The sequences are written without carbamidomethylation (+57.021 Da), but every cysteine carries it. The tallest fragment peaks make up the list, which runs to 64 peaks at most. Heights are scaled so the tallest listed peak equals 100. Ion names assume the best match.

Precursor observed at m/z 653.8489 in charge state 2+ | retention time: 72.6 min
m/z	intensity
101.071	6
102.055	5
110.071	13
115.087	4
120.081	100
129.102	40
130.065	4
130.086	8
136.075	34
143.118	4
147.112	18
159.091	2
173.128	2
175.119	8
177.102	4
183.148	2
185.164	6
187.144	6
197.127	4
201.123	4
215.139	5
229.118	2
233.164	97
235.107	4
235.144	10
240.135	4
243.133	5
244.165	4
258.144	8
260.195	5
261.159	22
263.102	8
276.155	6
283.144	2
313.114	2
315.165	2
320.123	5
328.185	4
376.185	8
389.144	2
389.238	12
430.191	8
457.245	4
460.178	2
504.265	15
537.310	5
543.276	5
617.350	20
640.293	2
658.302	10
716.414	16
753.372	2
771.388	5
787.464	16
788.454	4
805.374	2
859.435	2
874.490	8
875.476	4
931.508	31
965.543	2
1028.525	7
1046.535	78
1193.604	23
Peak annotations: y1 +K (147.112); y2 +E (276.155); y3 +I (389.238); y4 +D (504.265); y5 +L (617.350); y6 +V (716.414); y8 +SA (874.490); y9 +G (931.508); y10 +D (1046.535); y11 +F (1193.604); b2 +IF (261.159); b3 +D (376.185); y1-18 (129.102); y1-17 (130.086); y2-18 (258.144); y10-18 (1028.525); a2 (233.164); internal LD-28 (201.123); internal IE-28 (215.139); internal LD (229.118); internal FD-28 (235.107); internal IE (243.133); internal FD (263.102); internal GSAV (315.165); internal FDG (320.123); internal VLD (328.185); imm E (102.055); imm F (120.081)
Peptide call: IFDGSAVLDIEK
ID confidence: 99%
Other possibilities: none found
Elemental formula: C59H95N13O20 | Calculated monoisotopic mass: 1305.6816 Da | Explained intensity: 73% | Bonds covered: 10 of 11 | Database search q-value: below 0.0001 | From protein: Leukotriene A(4) hydrolase (A0A7M7G9D0) | Precursor neutral mass: 1305.683 Da

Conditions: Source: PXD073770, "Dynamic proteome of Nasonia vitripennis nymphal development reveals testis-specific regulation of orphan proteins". Source organism: Nasonia vitripennis. Proteins were cut into peptides with trypsin. Mass spectrometer: Q Exactive HF.